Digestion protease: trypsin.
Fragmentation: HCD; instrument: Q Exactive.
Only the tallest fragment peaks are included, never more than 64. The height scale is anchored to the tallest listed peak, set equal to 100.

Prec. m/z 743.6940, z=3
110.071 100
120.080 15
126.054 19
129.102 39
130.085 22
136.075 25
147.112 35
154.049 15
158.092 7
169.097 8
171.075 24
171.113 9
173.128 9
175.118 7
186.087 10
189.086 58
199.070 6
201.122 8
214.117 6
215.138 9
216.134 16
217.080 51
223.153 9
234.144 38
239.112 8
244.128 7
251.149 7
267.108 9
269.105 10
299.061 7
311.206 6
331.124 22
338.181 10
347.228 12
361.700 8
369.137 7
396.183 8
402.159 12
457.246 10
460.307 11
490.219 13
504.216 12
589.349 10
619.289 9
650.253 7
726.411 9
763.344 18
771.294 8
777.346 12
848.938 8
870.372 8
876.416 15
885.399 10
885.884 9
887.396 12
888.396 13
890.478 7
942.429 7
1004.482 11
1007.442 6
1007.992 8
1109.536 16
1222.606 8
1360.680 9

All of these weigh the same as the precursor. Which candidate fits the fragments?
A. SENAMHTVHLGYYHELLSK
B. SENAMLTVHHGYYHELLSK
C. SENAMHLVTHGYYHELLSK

Candidate A. For the b and y ions, the match counts are 15 for A, 11 for B and 11 for C.

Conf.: confident
Fragment annotation: 110.07 -> imm H, 189.09 -> a2, 217.08 -> b2, 129.10 -> y1-18, 234.14 -> y2, 147.11 -> y1, 136.08 -> imm Y, 130.09 -> y1-17, 331.12 -> b3, 216.13 -> y2-18, 1109.54 -> y9, 504.22 -> b9^2+, 347.23 -> y3, 402.16 -> b4, 460.31 -> y4, 885.40 -> b15^2+, 589.35 -> y5, 269.11 -> internal MH, 338.18 -> internal HTV, 186.09 -> internal NA, 726.41 -> y6, 267.11 -> internal HE, 223.15 -> internal HL-28, 173.13 -> internal TV-28, 171.11 -> internal LG, 870.37 -> b8, 201.12 -> internal TV, 771.29 -> b7, 239.11 -> internal HT, 848.94 -> y14^2+, 251.15 -> internal HL, 158.09 -> internal NA-28, 1007.44 -> b9, 199.07 -> b2-18